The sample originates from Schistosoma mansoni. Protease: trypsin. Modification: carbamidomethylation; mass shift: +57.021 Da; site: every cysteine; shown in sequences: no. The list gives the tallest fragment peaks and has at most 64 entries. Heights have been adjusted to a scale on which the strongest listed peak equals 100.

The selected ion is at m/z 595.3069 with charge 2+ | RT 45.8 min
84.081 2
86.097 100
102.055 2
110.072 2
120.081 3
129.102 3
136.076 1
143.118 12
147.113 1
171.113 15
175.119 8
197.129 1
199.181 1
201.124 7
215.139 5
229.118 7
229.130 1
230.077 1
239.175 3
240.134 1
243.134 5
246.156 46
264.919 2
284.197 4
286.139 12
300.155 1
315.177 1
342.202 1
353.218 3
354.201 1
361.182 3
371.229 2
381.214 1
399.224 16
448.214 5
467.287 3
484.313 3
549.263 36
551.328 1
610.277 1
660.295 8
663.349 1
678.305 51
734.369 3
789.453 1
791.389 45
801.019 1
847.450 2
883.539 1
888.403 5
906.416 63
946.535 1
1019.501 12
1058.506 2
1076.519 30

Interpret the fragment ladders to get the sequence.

The precursor at m/z 595.3069 with charge 2+ has a neutral mass of 1188.599 Da.

y ions read from the C-terminal end; the starting point is water plus a proton (19.018):
y1 175.119: +156.101 = R
y2 246.156: +71.037 = A
y3 361.182: +115.026 = D
y4 448.214: +87.032 = S
y5 549.263: +101.049 = T
y6 678.305: +129.042 = E
y7 791.389: +113.084 = L/I
y8 906.416: +115.027 = D
y9 1019.501: +113.085 = L/I
y10 1076.519: +57.018 = G
Remainder from the last y ion to MH+: 113.09 = L/I

Reading the b ions from the N-terminus, with a proton (1.007) as the start:
b2 171.113: +170.106 = a gap, perhaps A + V, or G + L/I
b3 284.197: +113.084 = L/I
b4 399.224: +115.027 = D

Matched to LGLDLETSDAR, 1188.599 Da calc. The ladders do not distinguish L from I.

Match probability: 0.99
Labelled peaks:
- y1, 175.119
- y2, 246.156
- y3, 361.182
- y4, 448.214
- y5, 549.263
- y6, 678.305
- y7, 791.389
- y8, 906.416
- y9, 1019.501
- y10, 1076.519
- b2, 171.113
- b3, 284.197
- b4, 399.224
- y2-NH3, 229.130
- y6-H2O, 660.295
- y8-H2O, 888.403
- y10-H2O, 1058.506
- b4-H2O, 381.214
- a2, 143.118
- a4, 371.229
- internal-LD-CO, 201.124
- internal-LE-CO, 215.139
- internal-LD, 229.118
- internal-LE, 243.134
- internal-GLD, 286.139
- internal-LDL, 342.202
- imm. L/I, 86.097
- imm. E, 102.055